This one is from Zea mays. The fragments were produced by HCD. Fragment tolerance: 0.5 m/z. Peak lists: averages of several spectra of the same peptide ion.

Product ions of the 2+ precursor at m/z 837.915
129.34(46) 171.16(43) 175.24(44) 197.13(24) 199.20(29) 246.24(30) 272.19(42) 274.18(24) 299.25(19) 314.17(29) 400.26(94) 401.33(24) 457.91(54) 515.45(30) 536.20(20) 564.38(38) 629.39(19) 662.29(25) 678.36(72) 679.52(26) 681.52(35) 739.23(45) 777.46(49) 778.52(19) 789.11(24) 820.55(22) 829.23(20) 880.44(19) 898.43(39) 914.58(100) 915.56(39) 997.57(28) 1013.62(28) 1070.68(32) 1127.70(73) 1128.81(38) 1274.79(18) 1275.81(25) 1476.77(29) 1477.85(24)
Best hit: VVDSFGGVHVYDQPR
Match probability: 99%
Calculated monoisotopic mass: 1673.8162 Da; Explained intensity: 84%; Bond coverage: 13 of 14; Residues the ladder does not order: none
Assignments: 171.16 (a2); 175.24 (y1); 199.20 (b2); 272.19 (y2); 314.17 (b3); 400.26 (y3); 457.91 (y7^2); 515.45 (y4); 536.20 (y9^2); 564.38 (y10^2); 662.29 (b7); 678.36 (y5); 679.52 (y5 M+1); 681.52 (y12^2); 739.23 (y13^2); 777.46 (y6); 778.52 (y6 M+1); 829.23 (prec-18^2); 880.44 (b9-18); 898.43 (b9); 914.58 (y7); 915.56 (y7 M+1); 997.57 (b10); 1013.62 (y8); 1070.68 (y9); 1127.70 (y10); 1128.81 (y10 M+1); 1274.79 (y11); 1275.81 (b12); 1476.77 (y13); 1477.85 (y13 M+1)